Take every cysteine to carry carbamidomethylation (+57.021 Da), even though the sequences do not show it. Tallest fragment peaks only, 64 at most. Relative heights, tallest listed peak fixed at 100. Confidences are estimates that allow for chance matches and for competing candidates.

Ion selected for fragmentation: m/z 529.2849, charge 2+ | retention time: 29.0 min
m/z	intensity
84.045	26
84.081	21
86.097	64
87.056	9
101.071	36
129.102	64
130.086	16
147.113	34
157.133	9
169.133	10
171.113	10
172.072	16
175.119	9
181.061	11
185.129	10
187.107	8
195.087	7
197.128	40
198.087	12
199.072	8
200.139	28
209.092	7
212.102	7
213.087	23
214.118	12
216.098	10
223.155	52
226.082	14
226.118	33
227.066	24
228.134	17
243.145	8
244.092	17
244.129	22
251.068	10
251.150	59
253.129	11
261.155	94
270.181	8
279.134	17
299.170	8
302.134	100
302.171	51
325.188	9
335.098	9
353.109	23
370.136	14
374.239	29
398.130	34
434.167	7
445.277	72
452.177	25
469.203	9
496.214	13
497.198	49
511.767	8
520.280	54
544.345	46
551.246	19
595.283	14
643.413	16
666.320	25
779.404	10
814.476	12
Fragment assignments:
y1 +K 147.113
y2 +N 261.155
y3 +I 374.239
y4 +A 445.277
y5 +V 544.345
y6 +V 643.413
y8 +GN 814.476
b2 +QD 244.092
y1-H2O 129.102
y1-NH3 130.086
y2-H2O 243.145
y2-NH3 244.129
b2-H2O 226.082
b2-NH3 227.066
b4-NH3 398.130
b5-H2O 496.214
b5-NH3 497.198
b6-H2O 595.283
b7-H2O 666.320
b8-H2O 779.404
a1 101.071
a2 216.098
parent-H2O++ 520.280
int(AI-CO) 157.133
int(VA) 171.113
int(GN) 172.072
int(AI) 185.129
int(IN-CO) 200.139
int(NV) 214.118
int(IN) 228.134
int(VVA) 270.181
int(AIN) 299.170
Q-NH3 immonium 84.045
K-NH3 immonium 84.081
L/I immonium 86.097
N immonium 87.056
Hits:
1. QDGNVVAINK: 0.99
Modified residues: none
Formula: C44H76N14O16
Error: -1.1 ppm
Matched intensity: 61%
Cleavages seen: 7 of 9
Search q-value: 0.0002
Species: Porites lobata
Measured neutral mass: 1056.555 Da
Residues the ladder does not order: Q1-D2, G3-N4

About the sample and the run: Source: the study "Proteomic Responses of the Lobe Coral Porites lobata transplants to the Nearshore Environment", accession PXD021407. The material is from Porites lobata. Enzyme: trypsin. Instrument used: Q Exactive. Fragmentation used: HCD.